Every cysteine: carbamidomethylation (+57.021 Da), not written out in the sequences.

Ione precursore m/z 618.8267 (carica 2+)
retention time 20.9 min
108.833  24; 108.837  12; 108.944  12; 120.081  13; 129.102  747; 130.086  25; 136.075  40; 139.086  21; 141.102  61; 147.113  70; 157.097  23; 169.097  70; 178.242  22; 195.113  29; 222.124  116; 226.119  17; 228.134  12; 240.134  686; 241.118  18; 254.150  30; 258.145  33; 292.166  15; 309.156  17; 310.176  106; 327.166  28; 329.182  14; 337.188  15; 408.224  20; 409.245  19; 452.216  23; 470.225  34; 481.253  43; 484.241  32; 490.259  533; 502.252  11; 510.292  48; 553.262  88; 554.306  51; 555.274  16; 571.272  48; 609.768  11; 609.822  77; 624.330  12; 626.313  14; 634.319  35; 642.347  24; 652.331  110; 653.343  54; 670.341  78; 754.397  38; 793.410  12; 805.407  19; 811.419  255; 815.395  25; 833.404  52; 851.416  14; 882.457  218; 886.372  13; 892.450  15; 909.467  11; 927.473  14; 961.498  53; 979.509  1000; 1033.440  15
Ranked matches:
* EKPAGTE[+14.0157]TVYK 0.90
Modified residues: methylation on E7 | Elemental formula: C55H89N13O19 | Calculated mass: 1235.6398 Da | Precursor error: -0.7 ppm | Explained intensity: 81% | Cleavages seen: 9 of 10 | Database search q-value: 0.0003 | Precursor neutral mass: 1235.639 Da
Identified fragments: 129.10 is y1-H2O; 130.09 is y1-NH3; 136.08 is Imm-Y; 141.10 is PA-CO internal; 147.11 is y1; 169.10 is PA internal; 226.12 is PAG internal; 240.13 is b2-H2O; 241.12 is b2-NH3; 258.15 is b2; 292.17 is y2-H2O; 310.18 is y2; 327.17 is PAGT internal; 337.19 is b3-H2O; 408.22 is b4-H2O; 409.25 is y3; 470.23 is PAGTE[+14.0157] internal; 481.25 is y9-H2O^2; 490.26 is y9^2; 510.29 is y4; 554.31 is y10^2; 571.27 is PAGTE[+14.0157]T internal; 609.82 is prec-H2O^2; 754.40 is y6; 793.41 is y7-H2O; 811.42 is y7; 882.46 is y8; 909.47 is b9-H2O; 927.47 is b9; 961.50 is y9-H2O; 979.51 is y9

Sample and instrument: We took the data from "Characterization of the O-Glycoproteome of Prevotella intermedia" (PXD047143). The analysed material came from Prevotella intermedia ATCC 25611 = DSM 20706. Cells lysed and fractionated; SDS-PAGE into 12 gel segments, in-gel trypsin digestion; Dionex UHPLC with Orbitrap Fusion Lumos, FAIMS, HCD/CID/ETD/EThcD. Conditions of this sample: strain: ATCC 25611. Proteins were proteolysed with trypsin. Fragment spectra were generated by HCD and measured on Orbitrap Fusion Lumos.